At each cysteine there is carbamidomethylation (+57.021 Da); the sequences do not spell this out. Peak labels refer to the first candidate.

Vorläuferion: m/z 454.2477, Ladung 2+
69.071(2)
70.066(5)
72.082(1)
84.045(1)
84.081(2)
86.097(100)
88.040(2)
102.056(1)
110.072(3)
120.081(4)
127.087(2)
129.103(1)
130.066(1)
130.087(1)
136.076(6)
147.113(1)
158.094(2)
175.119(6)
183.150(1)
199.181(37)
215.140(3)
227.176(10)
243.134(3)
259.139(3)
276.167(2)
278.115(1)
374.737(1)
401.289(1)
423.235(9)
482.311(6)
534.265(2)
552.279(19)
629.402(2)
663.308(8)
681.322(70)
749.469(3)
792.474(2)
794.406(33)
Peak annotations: y(1)+ +R (175.119); y(2)+ +T (276.167); y(3)+ +F (423.235); y(4)+ +E (552.279); y(5)+ +E (681.322); y(6)+ +L (794.406); b(2)+ +IL (227.176); y(1)-NH3+ (158.094); y(2)-NH3+ (259.139); y(4)-H2O+ (534.265); y(5)-H2O+ (663.308); a(2)+ (199.181); internal LE-CO (215.140); internal LE (243.134); imm(E-H2O) (84.045); imm(L/I) (86.097); imm(E) (102.056); imm(F) (120.081)
Suggested sequence: ILEEFTR (confident, 99%)
Elemental formula: C41H66N10O13 | Mass error: -0.3 ppm | Backbone bonds with an ion: 6 of 6 | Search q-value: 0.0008 | From protein: ATP-dependent RNA helicase RhlB (rhlB, A0AB37VP67) | Protein positions: 298-304 | Organism: Enterobacter cloacae | Precursor neutral mass: 906.481 Da | Residues whose order the peaks leave open: none

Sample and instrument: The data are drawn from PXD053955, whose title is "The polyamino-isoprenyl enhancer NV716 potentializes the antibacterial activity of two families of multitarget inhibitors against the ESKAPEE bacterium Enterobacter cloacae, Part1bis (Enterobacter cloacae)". Species sampled: Enterobacter cloacae. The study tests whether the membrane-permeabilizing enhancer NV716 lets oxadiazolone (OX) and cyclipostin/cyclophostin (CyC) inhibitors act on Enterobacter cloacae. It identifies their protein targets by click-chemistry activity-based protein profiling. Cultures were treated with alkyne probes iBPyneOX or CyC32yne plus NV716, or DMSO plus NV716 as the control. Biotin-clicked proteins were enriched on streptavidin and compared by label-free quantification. Digestion protease: trypsin. The instrument used was Q Exactive Plus. The peak lists were processed by MaxQuant, which moves fragments of known charge to their 1+ m/z.